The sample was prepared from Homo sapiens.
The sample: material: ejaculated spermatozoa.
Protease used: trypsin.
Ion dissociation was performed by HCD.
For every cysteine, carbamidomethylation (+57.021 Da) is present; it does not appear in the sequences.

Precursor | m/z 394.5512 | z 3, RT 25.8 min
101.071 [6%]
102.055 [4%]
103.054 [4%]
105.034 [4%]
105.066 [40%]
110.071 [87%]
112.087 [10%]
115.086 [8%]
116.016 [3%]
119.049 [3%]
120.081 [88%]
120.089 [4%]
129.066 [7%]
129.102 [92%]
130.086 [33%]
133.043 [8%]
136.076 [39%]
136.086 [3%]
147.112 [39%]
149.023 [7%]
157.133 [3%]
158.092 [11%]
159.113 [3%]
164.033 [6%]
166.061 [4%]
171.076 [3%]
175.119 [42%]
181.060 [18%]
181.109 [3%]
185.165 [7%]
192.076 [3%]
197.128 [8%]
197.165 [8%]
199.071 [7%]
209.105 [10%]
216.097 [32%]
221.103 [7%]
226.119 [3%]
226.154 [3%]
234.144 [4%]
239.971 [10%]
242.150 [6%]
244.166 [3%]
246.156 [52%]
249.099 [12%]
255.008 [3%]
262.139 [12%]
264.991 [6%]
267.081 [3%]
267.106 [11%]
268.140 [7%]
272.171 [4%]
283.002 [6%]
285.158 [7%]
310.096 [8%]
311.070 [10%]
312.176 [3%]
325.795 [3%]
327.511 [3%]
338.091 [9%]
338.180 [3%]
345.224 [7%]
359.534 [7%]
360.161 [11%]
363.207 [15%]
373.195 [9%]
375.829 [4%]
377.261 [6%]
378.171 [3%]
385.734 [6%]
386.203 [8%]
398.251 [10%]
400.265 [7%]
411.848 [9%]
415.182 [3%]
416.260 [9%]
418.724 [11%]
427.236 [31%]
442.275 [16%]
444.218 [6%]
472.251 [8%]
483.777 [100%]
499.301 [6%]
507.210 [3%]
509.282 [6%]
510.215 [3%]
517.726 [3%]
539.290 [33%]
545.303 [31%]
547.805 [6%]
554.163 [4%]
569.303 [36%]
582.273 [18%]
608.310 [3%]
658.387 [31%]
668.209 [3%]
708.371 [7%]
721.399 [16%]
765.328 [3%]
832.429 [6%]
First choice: SQLQRPPEAR
How sure: high
Also possible: -
Formula: C49H84N18O16
Mass error: +0.4 ppm
Neutral mass: 1180.632 Da
Stretches of unproven order: P7-E8
Matched peaks: y1+ at 175.119, y2+ at 246.156, y4+ at 472.251, y5+ at 569.303, y5++ at 285.158, y6++ at 363.207, y7++ at 427.236, y8++ at 483.777, y9++ at 547.805, b2+ at 216.097, y1-NH3+ at 158.092, y6-NH3+ at 708.371, y7-NH3++ at 418.724, y9-NH3++ at 539.290, b2-NH3+ at 199.071, int. LQR at 398.251, Imm-Q at 101.071, Imm-E at 102.055, Imm-R-NH3 at 112.087